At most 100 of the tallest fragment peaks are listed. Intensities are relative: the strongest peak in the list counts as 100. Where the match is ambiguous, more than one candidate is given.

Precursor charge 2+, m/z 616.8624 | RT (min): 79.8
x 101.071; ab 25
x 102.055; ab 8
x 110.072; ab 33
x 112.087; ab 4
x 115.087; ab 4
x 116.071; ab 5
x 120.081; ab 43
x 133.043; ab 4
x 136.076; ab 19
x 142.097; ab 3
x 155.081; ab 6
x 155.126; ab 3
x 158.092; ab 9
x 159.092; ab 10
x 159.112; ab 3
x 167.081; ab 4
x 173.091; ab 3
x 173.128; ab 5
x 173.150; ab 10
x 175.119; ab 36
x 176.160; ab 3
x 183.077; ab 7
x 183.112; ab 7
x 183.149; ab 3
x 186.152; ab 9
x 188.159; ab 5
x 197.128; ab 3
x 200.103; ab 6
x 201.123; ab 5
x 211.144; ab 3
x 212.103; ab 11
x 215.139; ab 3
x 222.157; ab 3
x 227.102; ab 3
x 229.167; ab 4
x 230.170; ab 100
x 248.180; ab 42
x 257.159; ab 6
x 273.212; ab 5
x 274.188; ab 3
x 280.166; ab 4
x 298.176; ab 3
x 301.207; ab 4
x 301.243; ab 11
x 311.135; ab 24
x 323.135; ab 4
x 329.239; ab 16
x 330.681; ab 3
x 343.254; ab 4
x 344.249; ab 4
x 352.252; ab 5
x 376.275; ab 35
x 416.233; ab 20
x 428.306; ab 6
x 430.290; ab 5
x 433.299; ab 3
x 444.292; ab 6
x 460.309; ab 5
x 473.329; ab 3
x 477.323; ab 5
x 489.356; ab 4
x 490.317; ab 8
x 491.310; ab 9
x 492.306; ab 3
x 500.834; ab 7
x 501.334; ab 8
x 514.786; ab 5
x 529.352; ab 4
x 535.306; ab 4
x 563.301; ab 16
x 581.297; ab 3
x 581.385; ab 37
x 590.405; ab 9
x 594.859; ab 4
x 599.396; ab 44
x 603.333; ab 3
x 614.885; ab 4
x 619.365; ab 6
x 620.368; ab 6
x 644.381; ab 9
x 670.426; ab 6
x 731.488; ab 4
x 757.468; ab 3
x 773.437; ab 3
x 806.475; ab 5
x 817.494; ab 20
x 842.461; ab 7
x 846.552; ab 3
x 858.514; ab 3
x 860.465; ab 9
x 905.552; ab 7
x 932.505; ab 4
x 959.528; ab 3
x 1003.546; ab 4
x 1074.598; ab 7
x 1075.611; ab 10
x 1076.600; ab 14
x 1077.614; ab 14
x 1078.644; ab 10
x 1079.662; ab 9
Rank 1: [+229.1629]-ADFPLSVVR
Confidence: 99%
Next best: none found
PTMs: a TMT 6/10/11-plex tag on the N-terminus
Elemental formula: C54[13C]4H94N13[15N]O15
Calculated monoisotopic mass: 1231.7128 Da
Mass error: -2.0 ppm
Explained intensity: 32%
Backbone bonds with an ion: 7 of 8
Neutral mass: 1231.710 Da
Order not fixed by the main ion series: P4-L5
Ion assignments:
  112.087 R-NH3 immonium
  120.081 F immonium
  158.092 y1-NH3
  175.119 y1
  230.170 tag ion
  257.159 y2-NH3
  273.212 a1
  274.188 y2
  280.166 PLS-H2O internal
  298.176 PLS internal
  301.207 b1
  416.233 b2
  535.306 a3
  563.301 b3
  670.426 y6
  773.437 b5
  817.494 y7
  842.461 b6-H2O
  860.465 b6
  932.505 y8
  959.528 b7
Further peaks fit a co-eluting peptide: [+229.1629]-VVTDLTK[+229.1629] [z=2] - y1 376.275, b2 428.306, y2 477.323, b3 529.352, y3 590.405, b4 644.381, b5 757.468, y5 806.475, b6 858.514, y6 905.552

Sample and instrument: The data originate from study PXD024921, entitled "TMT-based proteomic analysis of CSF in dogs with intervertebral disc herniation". The sample material stems from Canis lupus familiaris. Proteins were digested with trypsin. The mass spectrometer was Q Exactive Plus.